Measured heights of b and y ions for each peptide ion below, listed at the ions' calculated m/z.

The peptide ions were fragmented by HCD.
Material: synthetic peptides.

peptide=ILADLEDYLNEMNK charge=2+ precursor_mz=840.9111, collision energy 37
147.113: I = 11 <y1>
227.175: I = 100 <b2>
261.156: I = 29 <y2>
298.213: I = 7 <b3>
392.196: I = 33 <y3>
413.239: I = 26 <b4>
521.239: I = 29 <y4>
635.282: I = 61 <y5>
748.366: I = 30 <y6>
770.393: I = 3 <b7>
911.429: I = 33 <y7>
1026.456: I = 31 <y8>
1155.499: I = 23 <y9>
1268.583: I = 12 <y10>
1383.610: I = 7 <y11>
1454.647: I = 16 <y12>

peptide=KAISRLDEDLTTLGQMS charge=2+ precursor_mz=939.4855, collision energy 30
106.050: I = 7 <y1>
200.139: I = 5 <b2>
237.090: I = 55 <y2>
313.223: I = 6 <b3>
365.149: I = 14 <y3>
422.170: I = 11 <y4>
514.772: I = 11 <b9++>
535.254: I = 15 <y5>
556.357: I = 5 <b5>
571.314: I = 32 <b10++>
621.838: I = 43 <b11++>
636.302: I = 10 <y6>
669.441: I = 4 <b6>
672.362: I = 73 <b12++>
728.904: I = 64 <b13++>
737.350: I = 6 <y7>
757.415: I = 47 <b14++>
784.468: I = 32 <b7>
821.444: I = 100 <b15++>
886.964: I = 40 <b16++>
913.510: I = 10 <b8>
1028.537: I = 54 <b9>
1141.621: I = 36 <b10>
1242.669: I = 24 <b11>
1343.717: I = 17 <b12>
1456.801: I = 16 <b13>
1513.822: I = 9 <b14>

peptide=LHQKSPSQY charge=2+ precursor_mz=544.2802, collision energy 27
182.081: I = 8 <y1>
251.150: I = 100 <b2>
310.140: I = 9 <y2>
379.209: I = 20 <b3>
453.743: I = 36 <b8++>
487.738: I = 92 <y8++>
494.225: I = 19 <y4>
507.304: I = 7 <b4>
581.257: I = 13 <y5>
594.336: I = 7 <b5>
709.352: I = 19 <y6>
778.421: I = 8 <b7>
837.410: I = 77 <y7>
906.479: I = 5 <b8>